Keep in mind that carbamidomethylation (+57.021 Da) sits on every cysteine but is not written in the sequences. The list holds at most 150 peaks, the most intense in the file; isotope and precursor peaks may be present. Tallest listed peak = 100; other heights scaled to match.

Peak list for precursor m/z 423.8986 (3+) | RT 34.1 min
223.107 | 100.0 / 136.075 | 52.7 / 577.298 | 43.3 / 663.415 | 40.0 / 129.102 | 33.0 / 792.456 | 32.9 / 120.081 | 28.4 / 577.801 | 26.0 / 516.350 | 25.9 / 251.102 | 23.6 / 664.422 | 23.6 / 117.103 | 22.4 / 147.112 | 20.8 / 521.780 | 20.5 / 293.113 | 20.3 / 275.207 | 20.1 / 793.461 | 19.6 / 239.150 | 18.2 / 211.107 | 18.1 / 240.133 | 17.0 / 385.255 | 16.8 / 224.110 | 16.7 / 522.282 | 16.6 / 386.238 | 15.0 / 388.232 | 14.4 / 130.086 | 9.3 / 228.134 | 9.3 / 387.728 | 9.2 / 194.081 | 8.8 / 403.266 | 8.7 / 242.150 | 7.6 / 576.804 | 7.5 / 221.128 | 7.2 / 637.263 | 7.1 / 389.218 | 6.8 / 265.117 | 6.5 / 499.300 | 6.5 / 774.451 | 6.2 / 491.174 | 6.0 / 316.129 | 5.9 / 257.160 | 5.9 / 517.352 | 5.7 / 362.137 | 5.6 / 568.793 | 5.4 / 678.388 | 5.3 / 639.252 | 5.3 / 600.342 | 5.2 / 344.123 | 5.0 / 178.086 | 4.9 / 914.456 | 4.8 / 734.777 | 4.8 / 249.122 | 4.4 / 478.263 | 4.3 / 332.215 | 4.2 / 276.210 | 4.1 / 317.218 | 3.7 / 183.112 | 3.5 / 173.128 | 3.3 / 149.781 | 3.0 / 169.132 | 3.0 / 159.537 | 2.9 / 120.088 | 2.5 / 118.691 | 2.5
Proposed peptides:
- VQSYEFLQKK (firm)
Mods: none; Calculated monoisotopic mass: 1268.6765 Da; Precursor error: -2.0 ppm; Cleavages seen: 8 of 9; Taxon: Homo sapiens; Precursor neutral mass: 1268.674 Da
Fragment ions:
m/z 147.112: y1 +K
m/z 275.207: y2 +K
m/z 403.266: y3 +Q
m/z 516.350: y4 +L
m/z 663.415: y5 +F
m/z 332.215: y5²⁺
m/z 792.456: y6 +E
m/z 478.263: y7²⁺ +Y
m/z 521.780: y8²⁺ +S
m/z 228.134: b2 +VQ
m/z 129.102: y1-H2O
m/z 130.086: y1-NH3
m/z 385.255: y3-H2O
m/z 386.238: y3-NH3
m/z 774.451: y6-H2O
m/z 387.728: y6-H2O²⁺
m/z 576.804: y9-H2O²⁺
m/z 577.298: y9-NH3²⁺
m/z 211.107: b2-NH3
m/z 223.107: int SY-CO
m/z 242.150: int LQ
m/z 251.102: int SY
m/z 257.160: int QK
m/z 265.117: int YE-CO
m/z 293.113: int YE
m/z 389.218: int FLQ
m/z 120.081: immonium F
m/z 136.075: immonium Y
m/z 224.110: int SY-CO 13C
m/z 276.210: y2 13C
m/z 517.352: y4 13C
m/z 522.282: y8²⁺ 13C
m/z 577.801: y9-NH3²⁺ 13C
m/z 664.422: y5 13C
m/z 793.461: y6 13C

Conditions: Origin (species): Homo sapiens. Peptides were generated by digestion with trypsin. The method of fragmentation was HCD.